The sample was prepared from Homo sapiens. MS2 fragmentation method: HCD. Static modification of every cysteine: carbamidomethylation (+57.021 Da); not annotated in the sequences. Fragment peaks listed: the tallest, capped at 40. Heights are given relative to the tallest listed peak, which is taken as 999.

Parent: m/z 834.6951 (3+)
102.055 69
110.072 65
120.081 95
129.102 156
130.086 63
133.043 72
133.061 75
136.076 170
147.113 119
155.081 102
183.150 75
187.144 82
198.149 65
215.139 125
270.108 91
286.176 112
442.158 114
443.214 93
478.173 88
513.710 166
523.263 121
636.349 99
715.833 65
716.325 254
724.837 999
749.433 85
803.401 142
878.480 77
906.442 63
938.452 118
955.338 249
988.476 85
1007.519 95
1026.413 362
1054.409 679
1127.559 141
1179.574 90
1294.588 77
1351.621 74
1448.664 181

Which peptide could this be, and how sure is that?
{"ECREYCGVPGDGDEELLRFSN": 0.99}

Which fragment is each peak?
mz,ion
133.061,y1
523.263,y4
636.349,y5
749.433,y6
878.480,y7
1007.519,y8
1179.574,y10
1294.588,y11
1351.621,y12
1448.664,y13
724.837,y13^2
955.338,b7
478.173,b7^2
1054.409,b8
715.833,y13-H2O^2
716.325,y13-NH3^2
102.055,a1
1026.413,a8
155.081,int. PG
270.108,int. PGD
442.158,int. PGDGD
120.081,Imm-F
133.043,Imm-C(cam)
136.076,Imm-Y

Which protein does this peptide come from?
Protein AMBP (AMBP, P02760), residues 332 to 352.

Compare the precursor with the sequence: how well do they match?
Computed m/z 834.6935, giving +1.9 ppm error.

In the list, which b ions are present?
b7 and b8.